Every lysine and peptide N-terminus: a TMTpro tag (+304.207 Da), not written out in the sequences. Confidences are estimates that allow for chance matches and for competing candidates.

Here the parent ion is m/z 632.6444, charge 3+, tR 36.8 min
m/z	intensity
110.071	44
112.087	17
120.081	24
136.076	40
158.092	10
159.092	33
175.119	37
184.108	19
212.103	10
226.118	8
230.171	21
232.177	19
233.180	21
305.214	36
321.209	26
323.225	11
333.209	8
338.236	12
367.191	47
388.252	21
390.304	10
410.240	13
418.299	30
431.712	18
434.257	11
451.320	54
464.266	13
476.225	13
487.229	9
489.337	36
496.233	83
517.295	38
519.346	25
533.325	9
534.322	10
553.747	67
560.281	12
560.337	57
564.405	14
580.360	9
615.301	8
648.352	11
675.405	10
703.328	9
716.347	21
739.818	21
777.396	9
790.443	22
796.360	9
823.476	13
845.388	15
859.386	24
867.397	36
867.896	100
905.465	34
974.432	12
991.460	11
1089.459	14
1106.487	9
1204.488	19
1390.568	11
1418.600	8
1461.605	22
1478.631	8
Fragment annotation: 175.119 = y1 +R, 476.225 = y4 +D[Dehydrated]GF, 367.191 = y6²⁺ +TR, 431.712 = y7²⁺ +E, 991.460 = y8 +E, 496.233 = y8²⁺, 1106.487 = y9 +D, 553.747 = y9²⁺, 1478.631 = y12 +AWD, 739.818 = y12²⁺, 418.299 = b1 +I, 489.337 = b2 +A, 790.443 = b4 +WD, 905.465 = b5 +D, 158.092 = y1-NH3, 615.301 = y5-NH3, 716.347 = y6-NH3, 845.388 = y7-NH3, 974.432 = y8-NH3, 487.229 = y8-H2O²⁺, 1089.459 = y9-NH3, 1204.488 = y10-NH3, 1390.568 = y11-NH3, 1461.605 = y12-NH3, 390.304 = a1, 112.087 = immonium R-NH3, 120.081 = immonium F, 159.092 = immonium W, 305.214 = intact tag
Best hit: IAWDDEETRD[Dehydrated]GFR (strong, 85%)
PTMs: dehydration on D10; Formula: C77[13C]7H123N21[15N]2O27; Monoisotopic mass: 1894.9134 Da; Species: Mus musculus; Observed mass: 1894.911 Da

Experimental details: The biological source of the sample is Mus musculus. Recorded for this sample: extract: streptavidin-enriched biotinylated proteins; fraction: fraction 3. Digest: trypsin. Precursor fragmentation: HCD.